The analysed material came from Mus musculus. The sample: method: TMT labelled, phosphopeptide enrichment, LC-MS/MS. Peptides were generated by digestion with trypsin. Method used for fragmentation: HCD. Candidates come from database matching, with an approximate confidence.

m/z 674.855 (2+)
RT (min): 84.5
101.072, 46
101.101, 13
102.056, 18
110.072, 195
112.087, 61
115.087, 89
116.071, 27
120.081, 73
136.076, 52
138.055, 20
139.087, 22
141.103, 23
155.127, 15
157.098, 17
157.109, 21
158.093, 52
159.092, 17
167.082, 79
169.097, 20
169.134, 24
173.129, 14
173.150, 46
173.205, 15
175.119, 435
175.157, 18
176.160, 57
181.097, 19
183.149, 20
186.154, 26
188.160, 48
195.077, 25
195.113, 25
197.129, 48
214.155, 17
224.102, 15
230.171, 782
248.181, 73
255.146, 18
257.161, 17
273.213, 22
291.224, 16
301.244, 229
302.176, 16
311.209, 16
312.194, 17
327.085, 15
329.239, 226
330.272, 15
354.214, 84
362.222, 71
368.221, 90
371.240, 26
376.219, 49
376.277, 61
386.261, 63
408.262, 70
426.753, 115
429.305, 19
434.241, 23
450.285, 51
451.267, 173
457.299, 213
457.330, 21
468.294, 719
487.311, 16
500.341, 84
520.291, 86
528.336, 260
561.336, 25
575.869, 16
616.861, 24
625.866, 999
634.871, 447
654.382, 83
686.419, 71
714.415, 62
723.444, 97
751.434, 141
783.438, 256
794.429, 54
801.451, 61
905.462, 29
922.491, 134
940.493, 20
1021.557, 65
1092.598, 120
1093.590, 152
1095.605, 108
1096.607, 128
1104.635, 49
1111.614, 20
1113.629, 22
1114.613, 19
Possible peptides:
* [TMT6plex]-VQAWS[Phospho]PPVR	99%
Modifications: a TMT 6/10/11-plex tag on the N-terminus and phosphorylation on S5
Theoretical neutral mass: 1347.6903 Da
Cleavages seen: 7 of 8
Protein match: E3 ubiquitin-protein ligase SH3RF1 (Sh3rf1, Q69ZI1)
Residues: 123-131
Precursor neutral mass: 1347.695 Da
Peak assignments:
imm Q 101.072
imm R-NH3 112.087
y1-H2O 157.109
y1-NH3 158.093
imm W 159.092
internal PV-CO 169.134
y1 175.119
internal PP 195.113
internal PV 197.129
whole tag 230.171
y2-NH3 257.161
a1 301.244
b1 329.239
y3-NH3 354.214
y3 371.240
a2 429.305
y4-H2O 450.285
y4-NH3 451.267
b2 457.299
y4 468.294
a3 500.341
b3 528.336
prec-H3PO4^2+ 625.866
a4 686.419
b4 714.415
b5-H3PO4 783.438
y7-H3PO4 794.429
y8-H3PO4 922.491